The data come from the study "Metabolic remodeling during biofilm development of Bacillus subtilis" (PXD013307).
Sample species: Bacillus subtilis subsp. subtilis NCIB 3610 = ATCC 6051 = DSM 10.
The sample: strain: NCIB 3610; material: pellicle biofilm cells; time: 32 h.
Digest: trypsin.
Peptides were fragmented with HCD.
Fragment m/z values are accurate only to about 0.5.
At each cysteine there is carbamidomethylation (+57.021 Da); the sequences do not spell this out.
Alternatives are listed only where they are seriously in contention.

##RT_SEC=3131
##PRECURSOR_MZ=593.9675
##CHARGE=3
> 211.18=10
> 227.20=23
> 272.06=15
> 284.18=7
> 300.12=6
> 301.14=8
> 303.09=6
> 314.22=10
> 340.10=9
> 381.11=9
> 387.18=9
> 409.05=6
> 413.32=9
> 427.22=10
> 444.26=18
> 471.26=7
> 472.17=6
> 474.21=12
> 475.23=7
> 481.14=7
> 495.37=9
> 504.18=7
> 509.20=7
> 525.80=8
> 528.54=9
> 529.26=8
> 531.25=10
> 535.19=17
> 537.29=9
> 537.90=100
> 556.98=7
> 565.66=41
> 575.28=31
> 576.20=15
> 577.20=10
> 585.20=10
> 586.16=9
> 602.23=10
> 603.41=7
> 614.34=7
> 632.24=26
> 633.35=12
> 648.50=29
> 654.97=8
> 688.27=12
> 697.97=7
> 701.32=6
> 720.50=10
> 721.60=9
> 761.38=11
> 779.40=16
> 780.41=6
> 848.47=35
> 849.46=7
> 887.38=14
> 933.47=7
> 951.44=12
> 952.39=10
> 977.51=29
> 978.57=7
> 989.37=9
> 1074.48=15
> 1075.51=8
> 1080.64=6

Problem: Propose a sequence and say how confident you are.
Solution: WLGNMVQGDFGTSIVR - 0.99

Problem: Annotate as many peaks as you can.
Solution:
272.06: a2
300.12: b2
387.18: y3
471.26: b4
474.21: y4
531.25: y10-H2O++
565.66: b10-H2O++
575.28: y5
576.20: y5 M+1
585.20: b5-NH3
602.23: b5
614.34: y6-H2O
632.24: y6
633.35: y6 M+1
688.27: b13-H2O++
701.32: b6
761.38: y7-H2O
779.40: y7
780.41: y7 M+1
933.47: y9-H2O
951.44: y9

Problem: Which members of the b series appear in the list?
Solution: b2, b4, b5 and b6.

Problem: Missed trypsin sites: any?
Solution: No missed cleavages.

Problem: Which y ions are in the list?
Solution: y3, y4, y5, y6, y7 and y9.